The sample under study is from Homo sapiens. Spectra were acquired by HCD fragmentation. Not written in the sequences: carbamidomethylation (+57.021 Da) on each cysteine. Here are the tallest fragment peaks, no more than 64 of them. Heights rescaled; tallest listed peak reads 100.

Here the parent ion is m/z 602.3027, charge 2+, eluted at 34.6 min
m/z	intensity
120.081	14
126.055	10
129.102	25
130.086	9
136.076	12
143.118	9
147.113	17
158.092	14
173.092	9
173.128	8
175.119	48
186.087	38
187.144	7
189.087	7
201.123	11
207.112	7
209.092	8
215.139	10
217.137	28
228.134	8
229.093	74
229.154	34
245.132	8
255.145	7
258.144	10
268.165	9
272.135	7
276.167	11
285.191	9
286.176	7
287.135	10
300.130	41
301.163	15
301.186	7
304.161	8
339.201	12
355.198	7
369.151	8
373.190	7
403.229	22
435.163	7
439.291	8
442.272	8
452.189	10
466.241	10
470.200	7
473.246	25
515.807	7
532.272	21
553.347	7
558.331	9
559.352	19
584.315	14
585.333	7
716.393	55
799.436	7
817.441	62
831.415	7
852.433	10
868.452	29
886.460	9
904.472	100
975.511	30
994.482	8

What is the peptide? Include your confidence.
(carb)-ANASTLAEVER
Reliability: almost certain
Other possibilities: none

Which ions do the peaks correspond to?
mz,ion
158.092,y1-NH3
175.119,y1
186.087,internal NA
187.144,internal TL-CO
189.087,internal ST
215.139,internal TL
229.093,b2
268.165,internal TLA-H2O
272.135,a3
286.176,internal TLA
287.135,y2-NH3
300.130,b3
304.161,y2
369.151,b4-H2O
403.229,y3
470.200,b5-H2O
532.272,y4
716.393,y6
799.436,y7-H2O
817.441,y7
886.460,y8-H2O
904.472,y8
975.511,y9

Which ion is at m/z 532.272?
That's y4 at m/z 532.272, in other words the last 4 residues (EVER), charge 1+.